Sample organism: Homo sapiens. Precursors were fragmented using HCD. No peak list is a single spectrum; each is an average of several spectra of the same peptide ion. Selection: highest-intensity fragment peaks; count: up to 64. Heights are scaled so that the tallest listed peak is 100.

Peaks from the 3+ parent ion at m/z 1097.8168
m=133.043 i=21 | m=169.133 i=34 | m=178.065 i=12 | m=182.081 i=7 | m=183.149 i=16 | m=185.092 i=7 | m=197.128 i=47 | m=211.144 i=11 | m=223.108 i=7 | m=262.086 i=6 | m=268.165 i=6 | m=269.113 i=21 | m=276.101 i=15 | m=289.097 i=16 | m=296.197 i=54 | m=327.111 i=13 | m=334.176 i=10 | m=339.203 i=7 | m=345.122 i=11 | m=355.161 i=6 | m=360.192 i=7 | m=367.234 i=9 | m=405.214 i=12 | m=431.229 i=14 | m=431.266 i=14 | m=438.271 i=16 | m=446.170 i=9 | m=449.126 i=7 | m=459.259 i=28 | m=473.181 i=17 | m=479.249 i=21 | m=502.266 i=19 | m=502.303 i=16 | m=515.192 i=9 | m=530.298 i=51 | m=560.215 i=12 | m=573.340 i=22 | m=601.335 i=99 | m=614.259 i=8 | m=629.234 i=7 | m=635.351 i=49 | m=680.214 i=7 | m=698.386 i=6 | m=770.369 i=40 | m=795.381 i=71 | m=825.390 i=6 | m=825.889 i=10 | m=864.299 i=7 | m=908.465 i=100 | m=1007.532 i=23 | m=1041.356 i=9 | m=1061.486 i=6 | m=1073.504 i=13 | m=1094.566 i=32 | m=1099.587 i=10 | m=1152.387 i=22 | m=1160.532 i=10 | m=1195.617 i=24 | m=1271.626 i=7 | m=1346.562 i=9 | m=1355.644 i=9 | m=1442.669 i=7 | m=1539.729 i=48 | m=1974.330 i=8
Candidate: PVVYAAPSC[Carbamidomethyl]QSSGC[Carbamidomethyl]C[Carbamidomethyl]QPSC[Carbamidomethyl]TSVLC[Carbamidomethyl]RPISY
Probability correct: 0.99
Modifications: carbamidomethylation on C9, carbamidomethylation on C14, carbamidomethylation on C15, carbamidomethylation on C19 and carbamidomethylation on C24
Intensity explained: 82%
Protein match: Keratin-associated protein 12-2 (KRTAP12-2, P59991)
Location: 112-140
Organism: Homo sapiens
Stretches of unproven order: P1-V2, S8-Q10, S12-Q16, P26-I27
Assignments: 133.043 immonium C(cam), 169.133 a2, 182.081 y1, 183.149 int(PI-CO), 185.092 int(PS), 197.128 b2, 211.144 int(PI), 262.086 int(C[Carbamidomethyl]T), 269.113 y2, 289.097 int(C[Carbamidomethyl]Q), 296.197 b3, 327.111 int(PSC[Carbamidomethyl]-H2O), 334.176 int(VYA), 345.122 int(PSC[Carbamidomethyl]), 405.214 int(VYAA), 431.266 a4, 446.170 int(PSC[Carbamidomethyl]T), 449.126 int(C[Carbamidomethyl]C[Carbamidomethyl]Q), 459.259 b4, 473.181 int(PSC[Carbamidomethyl]Q), 479.249 y4, 502.303 a5, 530.298 b5, 560.215 int(PSC[Carbamidomethyl]QS), 573.340 a6, 601.335 b6, 635.351 y5, 698.386 b7, 770.369 y13^2, 795.381 y6, 825.390 y14-H2O^2, 825.889 y14-NH3^2, 908.465 y7, 1007.532 y8, 1073.504 b10, 1094.566 y9, 1160.532 b11, 1195.617 y10, 1355.644 y11, 1442.669 y12, 1539.729 y13